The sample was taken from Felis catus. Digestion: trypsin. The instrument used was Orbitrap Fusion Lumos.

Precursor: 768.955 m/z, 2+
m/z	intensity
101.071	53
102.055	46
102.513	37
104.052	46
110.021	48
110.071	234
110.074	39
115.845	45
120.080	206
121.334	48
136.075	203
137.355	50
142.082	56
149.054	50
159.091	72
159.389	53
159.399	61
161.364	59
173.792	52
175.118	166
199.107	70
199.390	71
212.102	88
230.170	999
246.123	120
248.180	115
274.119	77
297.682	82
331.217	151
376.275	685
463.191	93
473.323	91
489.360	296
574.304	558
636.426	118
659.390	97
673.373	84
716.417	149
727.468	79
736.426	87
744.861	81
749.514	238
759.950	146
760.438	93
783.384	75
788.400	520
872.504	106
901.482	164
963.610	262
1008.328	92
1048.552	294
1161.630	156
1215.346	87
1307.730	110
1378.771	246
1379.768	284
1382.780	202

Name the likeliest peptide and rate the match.
* [TMT6plex]-TQDVDLFIK[TMT6plex] (99%)

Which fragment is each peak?
y1 at 376.275; y2 at 489.360; y3 at 636.426; y4 at 749.514; y6 at 963.610; b1 at 331.217; b3 at 574.304; b4 at 673.373; b5 at 788.400; b6 at 901.482; b7 at 1048.552; b8 at 1161.630; parent-H2O++ at 759.950; parent-NH3++ at 760.438; Q immonium at 101.071; F immonium at 120.080; intact tag at 230.170

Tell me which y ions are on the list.
y1, y2, y3, y4 and y6.

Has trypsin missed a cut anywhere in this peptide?
Missed sites: 0.

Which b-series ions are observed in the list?
b1, b3, b4, b5, b6, b7 and b8.